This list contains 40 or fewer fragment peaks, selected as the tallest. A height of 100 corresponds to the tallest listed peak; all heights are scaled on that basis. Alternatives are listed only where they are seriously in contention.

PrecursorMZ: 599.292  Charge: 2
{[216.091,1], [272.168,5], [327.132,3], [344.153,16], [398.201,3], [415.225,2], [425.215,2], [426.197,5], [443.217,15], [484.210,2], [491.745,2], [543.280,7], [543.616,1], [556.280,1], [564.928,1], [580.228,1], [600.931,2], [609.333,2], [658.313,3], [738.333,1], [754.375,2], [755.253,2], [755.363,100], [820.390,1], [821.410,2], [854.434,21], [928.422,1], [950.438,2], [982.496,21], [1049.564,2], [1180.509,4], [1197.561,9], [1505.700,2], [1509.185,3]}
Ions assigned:
y2 +PR	272.168
y5 +VGD	543.280
y6 +D	658.313
y7 +P	755.363
y8 +V	854.434
y9 +Q	982.496
y9^2	491.745
b3 +SQQ	344.153
b4 +V	443.217
b7 +PDV	754.375
y7-NH3	738.333
b3-NH3	327.132
b4-H2O	425.215
b4-NH3	426.197
a4	415.225
ID: SQQVPDVGDPR (99%)
Modifications: none | Formula: C49H80N16O19 | Calculated mass: 1196.5786 Da | Bond coverage: 7 of 10 | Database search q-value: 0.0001 | Precursor neutral mass: 1196.569 Da | Peptide ends: one end was not made by the enzyme | Stretches of unproven order: S1-Q2, G8-D9, P10-R11

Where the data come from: Source organism: Periconia digitata. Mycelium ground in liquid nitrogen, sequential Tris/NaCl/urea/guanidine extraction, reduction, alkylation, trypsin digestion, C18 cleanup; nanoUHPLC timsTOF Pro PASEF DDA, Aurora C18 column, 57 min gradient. Sample conditions: strain: Y3 (CNCM I-4278); material: mycelium. The digestion used trypsin. MS used: timsTOF Pro.